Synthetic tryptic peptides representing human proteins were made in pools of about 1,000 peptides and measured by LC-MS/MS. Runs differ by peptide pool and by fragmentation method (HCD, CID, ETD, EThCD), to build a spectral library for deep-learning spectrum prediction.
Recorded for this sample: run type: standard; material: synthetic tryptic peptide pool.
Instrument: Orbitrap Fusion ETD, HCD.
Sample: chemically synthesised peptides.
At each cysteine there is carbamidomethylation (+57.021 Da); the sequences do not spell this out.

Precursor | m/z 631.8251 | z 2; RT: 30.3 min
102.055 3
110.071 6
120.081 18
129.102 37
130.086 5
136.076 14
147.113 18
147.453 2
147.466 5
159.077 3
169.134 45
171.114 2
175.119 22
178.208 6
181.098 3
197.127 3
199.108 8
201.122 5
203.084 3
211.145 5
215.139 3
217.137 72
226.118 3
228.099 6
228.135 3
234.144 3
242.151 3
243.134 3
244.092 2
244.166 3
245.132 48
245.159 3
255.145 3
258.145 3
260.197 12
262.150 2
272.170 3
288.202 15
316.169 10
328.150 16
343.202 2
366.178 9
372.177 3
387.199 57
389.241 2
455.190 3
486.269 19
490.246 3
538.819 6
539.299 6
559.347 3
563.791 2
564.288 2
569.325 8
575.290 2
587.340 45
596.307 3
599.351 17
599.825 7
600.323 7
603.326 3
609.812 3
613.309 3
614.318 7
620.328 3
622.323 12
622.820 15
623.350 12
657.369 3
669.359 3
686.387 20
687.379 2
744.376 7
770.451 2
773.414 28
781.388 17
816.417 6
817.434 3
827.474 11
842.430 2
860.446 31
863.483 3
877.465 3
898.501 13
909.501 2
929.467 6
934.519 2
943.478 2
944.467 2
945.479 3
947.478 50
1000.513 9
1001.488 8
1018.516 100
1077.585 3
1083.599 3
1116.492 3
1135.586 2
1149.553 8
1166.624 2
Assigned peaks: [(175.119, "y1 +R"), (387.199, "y3 +PD"), (486.269, "y4 +V"), (599.351, "y5 +L"), (686.387, "y6 +S"), (773.414, "y7 +S"), (860.446, "y8 +S"), (947.478, "y9 +S"), (1018.516, "y10 +A"), (1149.553, "y11 +M"), (245.132, "b2 +LM"), (316.169, "b3 +A"), (669.359, "y6-NH3"), (842.430, "y8-H2O"), (929.467, "y9-H2O"), (1000.513, "y10-H2O"), (1001.488, "y10-NH3"), (217.137, "a2"), (622.820, "parent-H2O 2+"), (159.077, "int AS"), (169.134, "int VP-CO"), (197.127, "int VP"), (201.122, "int SL"), (203.084, "int MA")]
Candidate: LMASSSSLVPDR
Confidence: near certain, 99%
Also possible: none found
PTMs: none
Calculated mass: 1261.6336 Da
Mass error: +1.6 ppm
Share of listed intensity explained: 55%
Bonds covered: 10 of 11
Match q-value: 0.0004
Precursor neutral mass: 1261.636 Da
Stretches of unproven order: P10-D11